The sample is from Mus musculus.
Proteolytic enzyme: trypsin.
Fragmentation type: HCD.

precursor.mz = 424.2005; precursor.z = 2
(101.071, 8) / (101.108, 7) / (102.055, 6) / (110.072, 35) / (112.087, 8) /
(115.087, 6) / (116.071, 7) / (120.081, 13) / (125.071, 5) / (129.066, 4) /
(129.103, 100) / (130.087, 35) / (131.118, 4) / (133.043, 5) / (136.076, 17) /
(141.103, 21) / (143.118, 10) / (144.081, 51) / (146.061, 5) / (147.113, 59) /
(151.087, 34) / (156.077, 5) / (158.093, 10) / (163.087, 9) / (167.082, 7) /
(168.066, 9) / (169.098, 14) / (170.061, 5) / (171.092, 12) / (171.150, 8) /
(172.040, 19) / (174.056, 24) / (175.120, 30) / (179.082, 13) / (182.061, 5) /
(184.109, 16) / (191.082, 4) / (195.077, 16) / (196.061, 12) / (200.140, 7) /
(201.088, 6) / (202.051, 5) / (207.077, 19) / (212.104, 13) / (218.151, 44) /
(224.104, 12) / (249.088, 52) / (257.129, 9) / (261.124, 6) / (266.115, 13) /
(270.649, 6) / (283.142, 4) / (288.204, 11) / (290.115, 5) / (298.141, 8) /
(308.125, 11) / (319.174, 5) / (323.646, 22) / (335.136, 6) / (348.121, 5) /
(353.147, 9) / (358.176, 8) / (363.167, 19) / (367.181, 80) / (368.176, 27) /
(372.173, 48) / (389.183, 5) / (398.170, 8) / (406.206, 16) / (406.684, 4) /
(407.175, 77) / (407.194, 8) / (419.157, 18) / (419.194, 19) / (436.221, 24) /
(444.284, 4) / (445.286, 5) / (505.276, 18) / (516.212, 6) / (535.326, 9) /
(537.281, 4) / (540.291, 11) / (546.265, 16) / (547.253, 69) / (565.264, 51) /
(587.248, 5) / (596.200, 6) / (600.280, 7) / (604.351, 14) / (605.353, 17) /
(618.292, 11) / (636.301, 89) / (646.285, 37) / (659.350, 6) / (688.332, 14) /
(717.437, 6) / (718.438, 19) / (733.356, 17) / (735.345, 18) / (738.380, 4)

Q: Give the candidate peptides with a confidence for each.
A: NPAEW(+31.99)AK
Probability correct: 90%
Competing matches: nothing close

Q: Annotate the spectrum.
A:
K immonium: 101.108
E immonium: 102.055
y1-H2O: 129.103
y1-NH3: 130.087
y1: 147.113
a2: 184.109
b2-NH3: 195.077
y2-H2O: 200.140
b2: 212.104
y2: 218.151
b3-NH3: 266.115
b3: 283.142
PAE internal: 298.141
y6-H2O²⁺: 358.176
y6²⁺: 367.181
AEW(+31.99) internal: 419.157
y3-NH3: 419.194
y3: 436.221
PAEW(+31.99) internal: 516.212
y4-H2O: 547.253
y4: 565.264
PAEW(+31.99)A internal: 587.248
y5-H2O: 618.292
y5: 636.301
y6: 733.356

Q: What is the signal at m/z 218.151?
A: m/z: 218.151 | Ion: y2 | Description: the last 2 residues (AK), charge 1+

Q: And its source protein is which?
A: Serotransferrin (Tf, Q921I1), residues 566 to 572 (other genes whose proteins hold it: 1).

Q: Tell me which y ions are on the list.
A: y1, y2, y3, y4, y5 and y6.

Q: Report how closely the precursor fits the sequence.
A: With a calculated m/z of 424.2009, the error comes to -0.9 ppm.